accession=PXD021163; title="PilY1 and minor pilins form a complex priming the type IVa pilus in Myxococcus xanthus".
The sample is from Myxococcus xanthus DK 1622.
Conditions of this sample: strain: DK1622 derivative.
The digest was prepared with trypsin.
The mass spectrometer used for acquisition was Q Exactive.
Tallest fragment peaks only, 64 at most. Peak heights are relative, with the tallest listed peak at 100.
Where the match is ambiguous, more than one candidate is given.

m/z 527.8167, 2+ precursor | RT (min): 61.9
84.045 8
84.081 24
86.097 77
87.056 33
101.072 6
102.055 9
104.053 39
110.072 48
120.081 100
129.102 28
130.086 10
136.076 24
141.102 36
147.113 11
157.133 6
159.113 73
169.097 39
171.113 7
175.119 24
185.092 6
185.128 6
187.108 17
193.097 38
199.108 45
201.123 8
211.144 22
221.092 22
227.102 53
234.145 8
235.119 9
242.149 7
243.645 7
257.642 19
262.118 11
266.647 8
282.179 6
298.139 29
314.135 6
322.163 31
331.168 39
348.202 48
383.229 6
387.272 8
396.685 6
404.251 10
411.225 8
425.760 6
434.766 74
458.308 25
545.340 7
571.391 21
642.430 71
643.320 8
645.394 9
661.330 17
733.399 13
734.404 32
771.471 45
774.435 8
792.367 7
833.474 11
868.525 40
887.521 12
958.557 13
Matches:
1. SVPEALALVR (prob. 0.99)
Formula: C47H83N13O14
Theoretical neutral mass: 1053.6182 Da
Matched intensity: 38%
Bonds covered: 7 of 9
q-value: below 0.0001
From protein: Triosephosphate isomerase (tpiA, Q1D8I9)
Residues: 19-28
Organism: Myxococcus xanthus
Ions assigned:
175.119 → y1
387.272 → y3
458.308 → y4
571.391 → y5
642.430 → y6
771.471 → y7
868.525 → y8
434.766 → y8 2+
187.108 → b2
425.760 → y8-H2O 2+
169.097 → b2-H2O
159.113 → a2
298.139 → internal PEA
411.225 → internal PEAL
84.045 → Imm-E-H2O
86.097 → Imm-L/I
102.055 → Imm-E